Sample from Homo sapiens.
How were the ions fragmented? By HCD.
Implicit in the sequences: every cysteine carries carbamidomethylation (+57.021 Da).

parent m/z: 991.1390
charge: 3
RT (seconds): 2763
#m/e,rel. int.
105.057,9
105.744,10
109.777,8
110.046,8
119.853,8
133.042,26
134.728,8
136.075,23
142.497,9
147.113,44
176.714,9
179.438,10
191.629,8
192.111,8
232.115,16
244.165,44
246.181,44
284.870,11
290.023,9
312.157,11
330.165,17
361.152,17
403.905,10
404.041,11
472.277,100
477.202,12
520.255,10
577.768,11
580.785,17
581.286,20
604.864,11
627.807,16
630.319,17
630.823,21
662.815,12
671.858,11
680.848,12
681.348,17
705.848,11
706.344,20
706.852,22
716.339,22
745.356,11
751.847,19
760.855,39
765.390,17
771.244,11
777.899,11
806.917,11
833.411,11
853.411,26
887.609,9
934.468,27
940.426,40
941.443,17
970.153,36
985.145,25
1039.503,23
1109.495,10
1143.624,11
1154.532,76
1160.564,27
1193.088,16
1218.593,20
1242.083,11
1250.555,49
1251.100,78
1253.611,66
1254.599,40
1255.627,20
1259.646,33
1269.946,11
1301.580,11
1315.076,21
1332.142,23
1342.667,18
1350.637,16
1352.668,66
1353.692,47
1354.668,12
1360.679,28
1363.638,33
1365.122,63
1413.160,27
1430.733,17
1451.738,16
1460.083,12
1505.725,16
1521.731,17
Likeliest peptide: DTLM(ox)ISRTPEVTCVVVDVSHEDPEVQ
ID confidence: 90%
Other contenders: n/a
PTMs: oxidation on M4
Molecular formula: C124H203N33O47S2
Mass error: +0.0 ppm
Cleavages seen: 11 of 25
Neutral mass: 2970.395 Da
Order not fixed by the main ion series: D1-L3, I5-R7, P9-E10, V14-E21, D22-E24
Peak identities: 330.165: b3+, 477.202: b4+, 833.411: b7+, 934.468: b8+, 1160.564: b10+, 580.785: b10++, 1259.646: b11+, 630.319: b11++, 1360.679: b12+, 680.848: b12++, 760.855: b13++, 1193.088: b21++, 1363.638: b24++, 1413.160: b25++, 312.157: b3-H2O+, 1342.667: b12-H2O+, 751.847: b13-H2O++, 1242.083: b22-NH3++, 985.145: parent-H2O+++, 361.152: int VTC, 133.042: Imm-C(cam), 581.286: b10++ M+1, 630.823: b11++ M+1, 681.348: b12++ M+1